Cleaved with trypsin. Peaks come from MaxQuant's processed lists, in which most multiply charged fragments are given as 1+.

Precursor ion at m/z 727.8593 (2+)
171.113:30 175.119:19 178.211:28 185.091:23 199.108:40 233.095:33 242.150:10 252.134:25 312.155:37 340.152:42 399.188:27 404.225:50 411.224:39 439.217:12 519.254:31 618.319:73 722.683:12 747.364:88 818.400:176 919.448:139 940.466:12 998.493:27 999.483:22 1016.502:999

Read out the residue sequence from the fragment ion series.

A neutral mass of 1453.704 Da follows from the precursor at m/z 727.8593 with charge 2+.

y ladder from the C-terminus, baseline water + proton = 19.018:
y1 175.119: +156.101 = R
y3 404.225: +229.106 = a gap (could be Q + T, in either order)
y4 519.254: +115.029 = D
y5 618.319: +99.065 = V
y6 747.364: +129.045 = E
y7 818.400: +71.036 = A
y8 919.448: +101.048 = T
y9 1016.502: +97.054 = P
Last y -> MH+ (whole peptide): 438.21 = a gap of unknown composition

We read the b series from the N-terminus, starting from a proton (1.007):
b? 340.152: +339.145 = a gap of unknown composition
b? 439.217: +99.065 = V

What the steps support is <gap 339.145>VPTAEVD<gap 229.106>R; they leave the rest open.

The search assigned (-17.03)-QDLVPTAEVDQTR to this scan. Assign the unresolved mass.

- (-17.03)-QDL: calculated 339.143, observed 339.145
- QT: calculated 229.106, observed 229.106
Whole peptide: calculated 1453.705 Da, measured 1453.704.

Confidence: 0.99
Fragment assignments:
- y(1), 175.119
- y(3), 404.225
- y(4), 519.254
- y(5), 618.319
- y(6), 747.364
- y(7), 818.400
- y(8), 919.448
- y(9), 1016.502
- b(3), 340.152
- b(4), 439.217
- y(9)-H2O, 998.493
- y(9)-NH3, 999.483
- a(3), 312.155
- a(4), 411.224
- int(PT-CO), 171.113
- int(PT), 199.108
- int(PTAE), 399.188